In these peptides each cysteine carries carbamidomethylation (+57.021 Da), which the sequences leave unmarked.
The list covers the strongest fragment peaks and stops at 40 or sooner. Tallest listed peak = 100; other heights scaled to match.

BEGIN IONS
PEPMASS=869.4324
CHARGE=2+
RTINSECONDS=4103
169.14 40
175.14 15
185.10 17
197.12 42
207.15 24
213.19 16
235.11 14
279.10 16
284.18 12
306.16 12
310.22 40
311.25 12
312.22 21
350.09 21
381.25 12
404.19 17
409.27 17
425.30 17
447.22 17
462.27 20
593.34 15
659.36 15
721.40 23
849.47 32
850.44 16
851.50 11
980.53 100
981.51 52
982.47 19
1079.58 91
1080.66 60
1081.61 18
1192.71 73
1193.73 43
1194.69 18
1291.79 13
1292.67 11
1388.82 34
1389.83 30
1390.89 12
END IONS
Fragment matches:
mz,ion
175.14,y1 +R
306.16,y2 +M
462.27,y4 +GV
593.34,y5 +M
721.40,y6 +Q
849.47,y7 +Q
425.30,y7²⁺
980.53,y8 +M
1079.58,y9 +V
1192.71,y10 +L
1291.79,y11 +V
1388.82,y12 +P
235.11,b2 +AY
350.09,b3 +D
447.22,b4 +P
659.36,b6 +VL
207.15,a2
850.44,y7 M+1
981.51,y8 M+1
1080.66,y9 M+1
1193.73,y10 M+1
1292.67,y11 M+1
1389.83,y12 M+1
Putative IDs: {"AYDPVLVMQQMGVMR": 0.99}
Molecular formula: C75H124N20O21S3 | Precursor mass error: +5.2 ppm | Explained intensity: 69% | Backbone bonds with an ion: 12 of 14 | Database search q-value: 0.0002 | Species: Trypanosoma brucei | Order not fixed by the main ion series: A1-Y2, G12-V13

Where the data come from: The sample analysed here came from Trypanosoma brucei. The study asks how the organizer protein RESC14 shapes protein interactions within the RNA editing substrate binding complex in Trypanosoma brucei mitochondria. RESC6 and RESC8 were TurboID-tagged in a RESC14 RNAi background, biotinylated mitochondrial proteins were pulled down with streptavidin, and the parental 29-13 cells served as the negative control. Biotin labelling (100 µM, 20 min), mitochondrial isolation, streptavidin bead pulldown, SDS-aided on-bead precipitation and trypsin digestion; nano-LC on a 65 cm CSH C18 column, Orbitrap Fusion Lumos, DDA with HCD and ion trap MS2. Experimental condition: strain: procyclic form 29-13; material: mitochondrial extract; extract: streptavidin pulldown of biotinylated proteins; genotype: RESC8-TurboID, RESC14 RNAi. Enzyme: trypsin. For these measurements the instrument was Orbitrap Fusion Lumos and fragmentation was done by HCD. Fragment m/z values are accurate only to about 0.5.